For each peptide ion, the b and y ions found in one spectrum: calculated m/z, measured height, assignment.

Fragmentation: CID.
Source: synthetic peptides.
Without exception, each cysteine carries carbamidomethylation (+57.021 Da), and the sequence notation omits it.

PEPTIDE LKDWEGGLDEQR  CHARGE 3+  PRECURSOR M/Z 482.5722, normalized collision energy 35
175.119 30 y1
242.186 70 b2
274.127 150 y4 2+
303.178 150 y2
330.669 130 y5 2+
336.671 100 b5 2+
357.213 20 b3
359.180 70 y6 2+
365.182 50 b6 2+
387.691 260 y7 2+
393.693 70 b7 2+
432.220 280 y3
450.235 440 b8 2+
452.212 60 y8 2+
507.748 270 b9 2+
543.293 50 b4
545.252 30 y9 2+
547.247 999 y4
572.269 80 b10 2+
602.765 160 y10 2+
636.299 40 b11 2+
660.331 80 y5
666.813 60 y11 2+
672.335 180 b5
717.353 60 y6
729.357 70 b6
774.374 120 y7
786.378 160 b7
899.462 80 b8
903.417 10 y8

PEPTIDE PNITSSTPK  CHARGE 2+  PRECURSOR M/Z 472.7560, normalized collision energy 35
147.113 40 y1
212.103 639 b2
244.166 140 y2
310.666 80 y6 2+
325.187 280 b3
345.213 60 y3
424.230 40 y8 2+
426.235 80 b4
432.245 90 y4
513.267 20 b5
519.277 370 y5
600.299 10 b6
620.325 999 y6
701.346 30 b7
733.409 809 y7
798.399 220 b8
847.452 290 y8

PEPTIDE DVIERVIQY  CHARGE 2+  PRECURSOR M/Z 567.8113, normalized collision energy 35
182.081 120 y1
215.103 50 b2
310.140 250 y2
328.187 30 b3
356.703 10 b6 2+
413.245 60 b7 2+
423.224 70 y3
457.229 20 b4
460.764 170 y7 2+
477.274 999 b8 2+
522.292 20 y4
613.330 40 b5
678.393 40 y5
712.399 140 b6
807.436 90 y6
825.483 599 b7
920.520 100 y7
953.541 420 b8

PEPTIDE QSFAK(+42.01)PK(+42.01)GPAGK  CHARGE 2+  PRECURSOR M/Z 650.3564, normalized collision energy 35
204.134 10 y2
300.179 10 y6 2+
363.166 20 b3
372.224 20 y4
429.246 110 y5
434.203 180 b4
469.277 20 y9 2+
542.811 60 y10 2+
586.327 60 y11 2+
599.351 10 y6
604.309 140 b5
696.404 999 y7
866.509 90 y8
871.467 30 b7
928.489 10 b8
937.547 60 y9
1084.615 40 y10
1096.579 20 b10
1153.600 20 b11
1171.647 10 y11

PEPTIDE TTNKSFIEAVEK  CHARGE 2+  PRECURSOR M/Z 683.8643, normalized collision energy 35
203.103 20 b2
276.155 80 y2
317.146 20 b3
375.224 60 y3
445.241 70 b4
446.261 200 y4
461.237 20 b8 2+
496.756 40 b9 2+
525.795 80 y9 2+
532.273 90 b5
575.304 160 y5
582.817 400 y10 2+
610.812 10 b11 2+
633.340 70 y11 2+
688.388 60 y6
792.425 70 b7
835.456 330 y7
921.468 90 b8
922.488 999 y8
992.505 80 b9
1050.583 150 y9
1091.573 130 b10
1164.626 120 y10
1220.616 90 b11

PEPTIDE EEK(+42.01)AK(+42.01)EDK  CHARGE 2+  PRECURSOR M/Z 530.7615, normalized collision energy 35
259.092 50 b2
262.140 10 y2
281.148 10 y4 2+
316.666 40 y5 2+
391.182 999 y3
400.195 30 b6 2+
401.719 290 y6 2+
429.198 90 b3
457.709 70 b7 2+
466.240 340 y7 2+
500.235 80 b4
561.288 20 y4
632.325 50 y5
670.341 70 b5
799.383 30 b6
802.430 350 y6
914.410 160 b7
931.473 100 y7

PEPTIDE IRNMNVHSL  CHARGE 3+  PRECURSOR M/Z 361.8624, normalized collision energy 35
110.071 34 H immonium
132.102 103 y1
192.621 23 b3 2+
219.134 80 y2
228.134 34 y4 2+
258.142 69 b4 2+
270.192 92 b2
285.156 92 y5 2+
315.163 310 b5 2+
350.676 999 y6 2+
356.193 218 y3
384.235 436 b3
407.697 34 y7 2+
433.227 69 b7 2+
455.261 562 y4
476.743 517 b8 2+
485.748 459 y8 2+
515.276 126 b4
569.304 413 y5
629.319 46 b5

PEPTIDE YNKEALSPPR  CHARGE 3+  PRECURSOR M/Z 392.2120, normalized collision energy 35
136.589 140 y2 2+
175.119 30 y1
185.116 230 y3 2+
228.632 400 y4 2+
268.129 20 b4 2+
272.172 190 y2
278.114 100 b2
285.174 80 y5 2+
303.648 80 b5 2+
360.190 719 b6 2+
369.224 999 y3
385.214 20 y7 2+
403.706 280 b7 2+
406.208 20 b3
449.261 180 y8 2+
452.232 20 b8 2+
456.257 969 y4
506.283 210 y9 2+
535.251 60 b4
569.341 40 y5
606.288 190 b5
719.372 170 b6
806.404 40 b7

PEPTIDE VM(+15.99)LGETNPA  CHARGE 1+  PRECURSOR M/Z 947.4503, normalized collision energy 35
360.195 20 b3
402.198 20 y4
417.217 20 b4
531.241 10 y5
546.259 100 b5
588.262 40 y6
647.307 90 b6
701.346 170 y7
761.350 999 b7
848.382 10 y8
858.403 60 b8

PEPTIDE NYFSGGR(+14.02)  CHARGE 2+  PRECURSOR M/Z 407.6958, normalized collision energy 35
246.156 20 y2
278.114 500 b2
303.178 90 y3
350.674 40 y6 2+
390.210 310 y4
425.182 160 b3
512.214 30 b4
537.278 999 y5

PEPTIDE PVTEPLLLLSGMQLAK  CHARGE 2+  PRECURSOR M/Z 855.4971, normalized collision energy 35
298.176 50 b3
331.234 60 y3
424.239 20 y8 2+
427.219 220 b4
459.293 80 y4
524.271 50 b5
537.323 40 y10 2+
590.333 100 y5
593.865 80 y11 2+
637.356 100 b6
642.391 160 y12 2+
647.354 410 y6
706.913 290 y13 2+
734.387 589 y7
750.440 310 b7
757.437 120 y14 2+
806.971 110 y15 2+
847.471 509 y8
863.524 70 b8
960.555 480 y9
976.608 250 b9
1063.640 200 b10
1073.639 200 y10
1120.661 110 b11
1186.723 120 y11
1251.702 40 b12
1283.776 999 y12
1379.760 70 b13
1412.818 90 y13
1492.844 40 b14
1513.866 220 y14
1563.881 90 b15

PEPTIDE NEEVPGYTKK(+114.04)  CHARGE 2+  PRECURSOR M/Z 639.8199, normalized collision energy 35
244.093 120 b2
261.156 10 y1
355.695 20 y5 2+
373.135 250 b3
389.251 10 y2
404.222 20 y6 2+
453.756 30 y7 2+
472.204 330 b4
490.298 40 y3
518.277 10 y8 2+
569.257 10 b5
582.798 30 y9 2+
710.383 20 y5
789.341 40 b7
807.436 999 y6
906.504 70 y7
1018.484 10 b9
1035.547 40 y8

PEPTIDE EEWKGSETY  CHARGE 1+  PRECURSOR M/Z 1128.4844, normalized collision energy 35
445.172 70 b3
556.225 10 y5
573.267 60 b4
630.288 80 b5
684.320 450 y6
717.320 130 b6
846.363 350 b7
870.399 999 y7
947.411 300 b8
999.442 80 y8